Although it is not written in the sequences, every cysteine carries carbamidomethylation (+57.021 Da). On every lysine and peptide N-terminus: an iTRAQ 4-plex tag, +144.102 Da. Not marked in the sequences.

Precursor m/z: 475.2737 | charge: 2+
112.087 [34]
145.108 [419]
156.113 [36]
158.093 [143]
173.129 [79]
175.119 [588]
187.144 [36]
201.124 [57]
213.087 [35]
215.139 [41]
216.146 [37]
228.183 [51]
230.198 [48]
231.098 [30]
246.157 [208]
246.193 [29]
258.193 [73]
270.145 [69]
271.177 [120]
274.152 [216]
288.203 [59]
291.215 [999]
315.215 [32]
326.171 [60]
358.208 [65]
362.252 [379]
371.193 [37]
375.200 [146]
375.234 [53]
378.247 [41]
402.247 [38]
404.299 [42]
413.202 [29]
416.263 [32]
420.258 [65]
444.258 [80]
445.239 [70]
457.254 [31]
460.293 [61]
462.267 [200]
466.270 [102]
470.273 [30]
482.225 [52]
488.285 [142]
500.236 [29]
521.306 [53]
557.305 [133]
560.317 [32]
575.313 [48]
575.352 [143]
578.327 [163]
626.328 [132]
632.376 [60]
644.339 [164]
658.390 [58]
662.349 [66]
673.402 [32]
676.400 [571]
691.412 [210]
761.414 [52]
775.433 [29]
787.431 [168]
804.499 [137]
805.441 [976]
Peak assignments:
  175.119 y1+ +R
  288.203 y2+ +I
  375.234 y3+ +S
  462.267 y4+ +S
  575.352 y5+ +L
  676.400 y6+ +T
  274.152 b1+ +E
  375.200 b2+ +T
  488.285 b3+ +L
  575.313 b4+ +S
  662.349 b5+ +S
  775.433 b6+ +I
  158.093 y1-NH3+
  271.177 y2-NH3+
  358.208 y3-NH3+
  444.258 y4-H2O+
  445.239 y4-NH3+
  658.390 y6-H2O+
  470.273 b3-H2O+
  557.305 b4-H2O+
  644.339 b5-H2O+
  246.157 a1+
  460.293 a3+
  466.270 parent-H2O++
  173.129 LS-CO internal
  187.144 TL-CO internal
  201.124 LS internal
  215.139 TL internal
  112.087 R-NH3 immonium
  145.108 whole tag
Possible sequences:
1. ETLSSIR [likely]
2. ETLSSLR [unlikely]
3. ETISSLR [unlikely]
Mass alone cannot separate the I and L versions.

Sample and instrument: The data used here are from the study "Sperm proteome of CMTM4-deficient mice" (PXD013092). Sample: Mus musculus. Experimental condition: material: sperm; itraq mix: Cmtm4 knockout and wild type. Enzyme used for proteolysis: trypsin. Instrument | Q Exactive.